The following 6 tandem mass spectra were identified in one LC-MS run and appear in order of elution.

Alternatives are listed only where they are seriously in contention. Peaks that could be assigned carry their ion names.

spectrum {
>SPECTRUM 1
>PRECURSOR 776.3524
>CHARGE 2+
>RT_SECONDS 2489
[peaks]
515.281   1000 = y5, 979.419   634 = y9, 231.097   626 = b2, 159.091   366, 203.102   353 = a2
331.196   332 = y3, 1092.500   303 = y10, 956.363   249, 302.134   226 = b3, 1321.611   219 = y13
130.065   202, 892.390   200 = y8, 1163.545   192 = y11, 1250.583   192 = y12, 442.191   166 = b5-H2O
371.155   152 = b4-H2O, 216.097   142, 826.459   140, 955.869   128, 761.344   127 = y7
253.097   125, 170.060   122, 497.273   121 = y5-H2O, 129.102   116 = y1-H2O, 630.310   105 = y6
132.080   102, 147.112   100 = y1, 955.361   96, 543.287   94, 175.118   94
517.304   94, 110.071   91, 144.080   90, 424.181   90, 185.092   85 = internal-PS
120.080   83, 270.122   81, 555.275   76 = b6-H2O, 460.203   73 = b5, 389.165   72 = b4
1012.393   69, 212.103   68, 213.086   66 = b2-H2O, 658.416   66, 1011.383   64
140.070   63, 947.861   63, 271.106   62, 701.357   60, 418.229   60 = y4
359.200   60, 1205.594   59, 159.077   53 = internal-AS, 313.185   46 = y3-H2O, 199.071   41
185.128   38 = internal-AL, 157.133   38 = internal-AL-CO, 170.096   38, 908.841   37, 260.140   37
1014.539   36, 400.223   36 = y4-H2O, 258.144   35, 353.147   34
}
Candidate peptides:
  TEASALSMMDPSPSK (99%)

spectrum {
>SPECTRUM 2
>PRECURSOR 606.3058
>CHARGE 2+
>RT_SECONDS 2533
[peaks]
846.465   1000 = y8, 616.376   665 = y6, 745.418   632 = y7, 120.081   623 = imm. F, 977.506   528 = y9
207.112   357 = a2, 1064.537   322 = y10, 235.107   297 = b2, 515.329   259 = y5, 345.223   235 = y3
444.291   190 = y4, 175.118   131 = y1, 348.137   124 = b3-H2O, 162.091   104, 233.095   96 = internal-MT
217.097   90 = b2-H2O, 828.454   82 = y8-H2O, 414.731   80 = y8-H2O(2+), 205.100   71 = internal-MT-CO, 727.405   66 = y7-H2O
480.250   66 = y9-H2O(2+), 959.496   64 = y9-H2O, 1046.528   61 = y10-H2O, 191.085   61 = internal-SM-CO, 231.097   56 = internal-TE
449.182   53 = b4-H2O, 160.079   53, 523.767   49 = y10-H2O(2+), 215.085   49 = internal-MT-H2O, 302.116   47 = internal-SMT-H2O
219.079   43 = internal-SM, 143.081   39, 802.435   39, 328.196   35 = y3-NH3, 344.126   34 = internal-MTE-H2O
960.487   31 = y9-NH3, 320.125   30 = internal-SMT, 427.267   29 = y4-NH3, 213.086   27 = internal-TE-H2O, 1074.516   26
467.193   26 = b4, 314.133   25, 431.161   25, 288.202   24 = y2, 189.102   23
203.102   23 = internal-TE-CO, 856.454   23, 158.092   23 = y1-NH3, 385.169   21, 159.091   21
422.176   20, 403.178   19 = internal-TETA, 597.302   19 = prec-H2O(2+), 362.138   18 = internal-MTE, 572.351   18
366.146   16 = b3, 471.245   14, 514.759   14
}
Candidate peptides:
  FSMTETAVGIR (99%)

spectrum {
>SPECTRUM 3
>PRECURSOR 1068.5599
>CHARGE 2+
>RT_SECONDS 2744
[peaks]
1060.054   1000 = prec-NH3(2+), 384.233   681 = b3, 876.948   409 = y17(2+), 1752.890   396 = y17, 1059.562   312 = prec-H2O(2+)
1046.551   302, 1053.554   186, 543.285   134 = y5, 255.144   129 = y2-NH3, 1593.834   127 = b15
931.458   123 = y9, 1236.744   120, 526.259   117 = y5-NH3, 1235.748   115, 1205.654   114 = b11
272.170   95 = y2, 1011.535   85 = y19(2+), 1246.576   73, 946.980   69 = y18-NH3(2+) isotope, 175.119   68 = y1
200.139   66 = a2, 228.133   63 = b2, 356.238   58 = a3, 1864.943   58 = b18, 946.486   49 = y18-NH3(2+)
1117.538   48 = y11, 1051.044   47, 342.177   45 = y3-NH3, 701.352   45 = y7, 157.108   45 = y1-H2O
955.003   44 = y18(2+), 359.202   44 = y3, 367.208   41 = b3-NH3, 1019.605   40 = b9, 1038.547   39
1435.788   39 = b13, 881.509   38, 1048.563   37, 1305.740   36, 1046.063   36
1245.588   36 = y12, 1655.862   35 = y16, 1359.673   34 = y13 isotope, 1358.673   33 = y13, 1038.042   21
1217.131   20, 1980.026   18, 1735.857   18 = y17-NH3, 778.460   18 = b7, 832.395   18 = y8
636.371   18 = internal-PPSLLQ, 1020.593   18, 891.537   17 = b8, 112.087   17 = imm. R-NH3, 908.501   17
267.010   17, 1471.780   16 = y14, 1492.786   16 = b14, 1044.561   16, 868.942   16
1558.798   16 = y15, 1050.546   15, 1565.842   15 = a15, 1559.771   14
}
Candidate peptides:
  NLRPPSLLQGEVMGTPSSPR (99%)

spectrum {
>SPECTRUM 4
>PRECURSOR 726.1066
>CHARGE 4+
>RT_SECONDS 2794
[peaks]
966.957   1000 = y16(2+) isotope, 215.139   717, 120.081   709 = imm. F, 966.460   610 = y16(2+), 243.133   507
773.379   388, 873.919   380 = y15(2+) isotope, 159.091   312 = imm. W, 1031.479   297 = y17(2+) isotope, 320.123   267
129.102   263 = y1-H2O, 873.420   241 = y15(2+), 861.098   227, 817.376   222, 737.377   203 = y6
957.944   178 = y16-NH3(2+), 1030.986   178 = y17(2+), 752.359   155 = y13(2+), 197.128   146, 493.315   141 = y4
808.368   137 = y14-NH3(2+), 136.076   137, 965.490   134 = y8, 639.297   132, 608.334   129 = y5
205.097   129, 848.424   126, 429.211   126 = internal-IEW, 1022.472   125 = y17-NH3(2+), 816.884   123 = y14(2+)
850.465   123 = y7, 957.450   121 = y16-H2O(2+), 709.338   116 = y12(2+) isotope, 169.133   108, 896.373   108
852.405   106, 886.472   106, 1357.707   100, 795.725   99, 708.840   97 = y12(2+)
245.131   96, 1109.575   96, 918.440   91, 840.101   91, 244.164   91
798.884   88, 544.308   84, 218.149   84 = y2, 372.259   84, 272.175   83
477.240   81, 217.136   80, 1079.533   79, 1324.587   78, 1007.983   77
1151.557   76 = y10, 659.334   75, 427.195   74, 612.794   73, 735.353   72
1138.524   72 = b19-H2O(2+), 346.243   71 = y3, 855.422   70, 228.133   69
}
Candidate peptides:
  [Carbamyl]-KAVEEKIEWLESHQDADIEDFKAK (98%)

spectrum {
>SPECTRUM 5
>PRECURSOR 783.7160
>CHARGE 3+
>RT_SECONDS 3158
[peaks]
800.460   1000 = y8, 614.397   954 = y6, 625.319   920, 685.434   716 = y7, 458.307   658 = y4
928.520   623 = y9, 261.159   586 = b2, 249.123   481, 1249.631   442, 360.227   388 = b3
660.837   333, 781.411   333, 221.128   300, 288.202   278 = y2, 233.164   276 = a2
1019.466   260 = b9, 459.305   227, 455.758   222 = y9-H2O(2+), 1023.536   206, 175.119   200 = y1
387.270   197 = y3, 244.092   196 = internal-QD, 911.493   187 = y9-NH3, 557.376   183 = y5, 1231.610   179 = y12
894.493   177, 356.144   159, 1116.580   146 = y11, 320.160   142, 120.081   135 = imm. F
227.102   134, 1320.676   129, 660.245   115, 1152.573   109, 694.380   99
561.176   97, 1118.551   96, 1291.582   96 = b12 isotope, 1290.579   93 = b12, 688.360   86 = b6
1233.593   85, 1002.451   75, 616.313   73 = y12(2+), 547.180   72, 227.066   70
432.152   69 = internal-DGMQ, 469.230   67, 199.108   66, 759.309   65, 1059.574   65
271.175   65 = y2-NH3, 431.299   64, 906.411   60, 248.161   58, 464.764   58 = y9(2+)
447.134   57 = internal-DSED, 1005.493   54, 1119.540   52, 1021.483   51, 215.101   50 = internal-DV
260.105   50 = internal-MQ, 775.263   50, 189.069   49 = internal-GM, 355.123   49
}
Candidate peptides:
  IFVVNDSEDVDGMQDAGVAVLR (99%)

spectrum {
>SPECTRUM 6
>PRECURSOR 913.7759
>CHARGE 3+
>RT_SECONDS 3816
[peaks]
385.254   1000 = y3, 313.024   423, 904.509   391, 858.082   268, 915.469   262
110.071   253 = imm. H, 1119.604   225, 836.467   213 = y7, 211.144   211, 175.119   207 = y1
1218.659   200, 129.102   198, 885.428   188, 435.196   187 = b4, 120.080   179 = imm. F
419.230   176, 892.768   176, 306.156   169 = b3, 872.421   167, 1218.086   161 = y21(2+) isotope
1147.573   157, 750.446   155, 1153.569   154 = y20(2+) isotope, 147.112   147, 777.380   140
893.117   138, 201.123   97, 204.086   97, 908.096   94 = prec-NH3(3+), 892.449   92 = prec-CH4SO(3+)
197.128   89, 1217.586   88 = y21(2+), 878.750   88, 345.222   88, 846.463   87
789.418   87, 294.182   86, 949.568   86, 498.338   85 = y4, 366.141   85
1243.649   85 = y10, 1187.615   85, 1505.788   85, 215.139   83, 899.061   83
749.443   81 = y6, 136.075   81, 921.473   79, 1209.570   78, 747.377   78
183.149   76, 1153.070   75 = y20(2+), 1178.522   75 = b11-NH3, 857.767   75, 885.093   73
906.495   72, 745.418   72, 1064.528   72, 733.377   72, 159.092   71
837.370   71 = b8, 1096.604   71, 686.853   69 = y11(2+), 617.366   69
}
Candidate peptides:
  PAHETTAELMNTAEM[Oxidation]FLSNHIPLR (90%)

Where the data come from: The sample originates from Homo sapiens. Fragmentation method: HCD.